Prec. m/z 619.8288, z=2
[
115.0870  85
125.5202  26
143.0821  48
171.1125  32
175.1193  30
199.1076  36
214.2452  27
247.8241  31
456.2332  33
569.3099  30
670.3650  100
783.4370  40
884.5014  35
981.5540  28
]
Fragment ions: 175.1193: y1 +R; 456.2332: y4 +GSH; 569.3099: y5 +I; 670.3650: y6 +T; 884.5014: y8 +TL; 981.5540: y9 +P; 143.0821: b2 +AA; 783.4370: b8; 115.0870: a2; 171.1125: int IG; 199.1076: int PT
Ranking:
- AADPTLTIGSHR [0.99]
Formula: C52H87N17O18
Matched intensity: 85%
Bonds covered: 7 of 11
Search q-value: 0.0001

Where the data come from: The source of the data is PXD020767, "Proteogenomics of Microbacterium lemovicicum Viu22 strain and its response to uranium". The sample comes from Microbacterium sp. LEw-1055. The sample: strain: Viu22. The protease here was trypsin. The experiment used Q Exactive HF as its mass spectrometer.